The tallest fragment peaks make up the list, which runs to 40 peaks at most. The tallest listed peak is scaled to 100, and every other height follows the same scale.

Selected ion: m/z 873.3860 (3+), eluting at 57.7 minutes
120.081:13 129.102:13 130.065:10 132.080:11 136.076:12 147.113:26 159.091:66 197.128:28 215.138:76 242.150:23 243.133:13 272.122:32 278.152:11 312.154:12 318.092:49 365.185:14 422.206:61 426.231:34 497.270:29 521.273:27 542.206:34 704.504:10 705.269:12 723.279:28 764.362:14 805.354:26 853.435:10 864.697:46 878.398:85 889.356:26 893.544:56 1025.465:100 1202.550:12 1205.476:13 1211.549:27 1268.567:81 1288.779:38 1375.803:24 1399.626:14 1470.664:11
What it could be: {"EISDDYPSLQAMGWFNNEVGSMK": 0.99}
Modifications: none; Chemical formula: C114H168N28O39S2; Theoretical neutral mass: 2617.1465 Da; Bond coverage: 14 of 22; From protein: Beta-crystallin A3 (CRYBA1, P05813); Measured neutral mass: 2617.136 Da; Stretches of unproven order: E1-I2, S3-Y6, P7-Q10, N17-E18
Ions assigned:
- 147.113: y1
- 278.152: y2
- 365.185: y3
- 422.206: y4
- 521.273: y5
- 764.362: y7
- 878.398: y8
- 1025.465: y9
- 1211.549: y10
- 1268.567: y11
- 1399.626: y12
- 1470.664: y13
- 243.133: b2
- 723.279: b6
- 129.102: y1-18
- 312.154: b3-18
- 542.206: b5-18
- 705.269: b6-18
- 889.356: b8-18
- 215.138: a2
- 242.150: LQ internal
- 318.092: SDD internal
- 426.231: PSLQ internal
- 497.270: PSLQA internal
- 120.081: Imm-F
- 136.076: Imm-Y
- 159.091: Imm-W

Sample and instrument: Taxonomy: Homo sapiens. Fragmentation was done with HCD.